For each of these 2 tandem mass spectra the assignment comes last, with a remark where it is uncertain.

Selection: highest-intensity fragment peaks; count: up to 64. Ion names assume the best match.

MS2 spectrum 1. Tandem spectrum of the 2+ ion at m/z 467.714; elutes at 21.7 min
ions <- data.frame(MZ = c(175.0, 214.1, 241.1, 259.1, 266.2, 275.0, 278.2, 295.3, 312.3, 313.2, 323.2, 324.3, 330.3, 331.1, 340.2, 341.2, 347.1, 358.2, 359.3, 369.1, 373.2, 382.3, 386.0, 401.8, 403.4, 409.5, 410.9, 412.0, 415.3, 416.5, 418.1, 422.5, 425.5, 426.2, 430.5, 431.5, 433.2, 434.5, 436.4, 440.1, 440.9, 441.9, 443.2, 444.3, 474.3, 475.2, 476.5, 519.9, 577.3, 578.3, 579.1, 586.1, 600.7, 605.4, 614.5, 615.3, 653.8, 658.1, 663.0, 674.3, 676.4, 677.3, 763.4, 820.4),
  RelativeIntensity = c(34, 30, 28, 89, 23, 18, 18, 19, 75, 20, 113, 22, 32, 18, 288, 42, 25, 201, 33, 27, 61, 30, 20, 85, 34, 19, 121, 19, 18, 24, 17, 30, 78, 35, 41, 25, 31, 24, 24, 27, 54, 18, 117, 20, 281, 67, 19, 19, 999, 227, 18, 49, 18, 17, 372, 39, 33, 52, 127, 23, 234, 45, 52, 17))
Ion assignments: y(1) 175.0; y(4) 474.3; y(5) 577.3; y(6) 676.4; y(7) 763.4; y(8)++ 410.9; b(4) 259.1; b(5) 358.2; y(8)-H2O++ 401.8; b(4)-H2O 241.1; b(5)-H2O 340.2; b(6)-H2O 443.2; a(6) 433.2; b(6)-H2O isotope 444.3; y(4) isotope 475.2; y(5) isotope 578.3; y(6) isotope 677.3
Peptide matches:
  GGGSVCPVCR (confidence 0.90)
Protein: E3 ubiquitin-protein ligase TRIM21 (TRIM21, P19474)

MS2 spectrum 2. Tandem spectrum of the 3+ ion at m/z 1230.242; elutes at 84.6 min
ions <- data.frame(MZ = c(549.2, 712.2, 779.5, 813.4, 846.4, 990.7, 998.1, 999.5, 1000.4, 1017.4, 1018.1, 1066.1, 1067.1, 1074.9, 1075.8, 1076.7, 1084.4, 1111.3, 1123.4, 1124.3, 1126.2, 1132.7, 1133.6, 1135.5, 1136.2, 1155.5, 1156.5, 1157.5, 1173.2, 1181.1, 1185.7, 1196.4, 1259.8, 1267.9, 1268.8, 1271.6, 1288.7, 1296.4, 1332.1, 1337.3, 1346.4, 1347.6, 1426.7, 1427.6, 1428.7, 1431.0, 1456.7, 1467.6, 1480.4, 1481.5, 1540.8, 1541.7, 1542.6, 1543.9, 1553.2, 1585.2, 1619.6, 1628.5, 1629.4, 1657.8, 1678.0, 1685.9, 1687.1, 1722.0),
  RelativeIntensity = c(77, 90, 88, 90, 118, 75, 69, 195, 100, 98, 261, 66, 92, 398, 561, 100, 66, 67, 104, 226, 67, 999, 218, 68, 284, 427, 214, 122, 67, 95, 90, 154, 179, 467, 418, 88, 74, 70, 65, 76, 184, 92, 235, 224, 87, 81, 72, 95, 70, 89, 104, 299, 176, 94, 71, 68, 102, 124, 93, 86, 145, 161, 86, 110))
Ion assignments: y(11) 1155.5; y(22)++ 1074.9; b(16) 1426.7; b(17) 1540.8; b(28)++ 1267.9; b(36)++ 1685.9; y(22)-H2O++ 1066.1; b(12)-H2O 1084.4; b(36)+++ or b(24)++ 1124.3; y(11) isotope 1156.5; b(16) isotope 1427.6
Peptide matches:
  GYQGPPGPPGPPGIPGNHGNNGNNGATGHEGAKGEKGDK (confidence 0.60)

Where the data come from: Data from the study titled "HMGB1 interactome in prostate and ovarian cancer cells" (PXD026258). The sample was taken from Homo sapiens. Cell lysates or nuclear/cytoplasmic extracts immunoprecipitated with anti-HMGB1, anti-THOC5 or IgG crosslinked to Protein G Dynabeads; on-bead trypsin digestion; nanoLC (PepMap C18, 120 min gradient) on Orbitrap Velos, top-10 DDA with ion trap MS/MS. Sample details: material: cancer cells. Proteins were proteolysed with trypsin. Mass spectrometer: LTQ Orbitrap Velos. Fragmentation method: CID. Fragment tolerance: 0.5 m/z.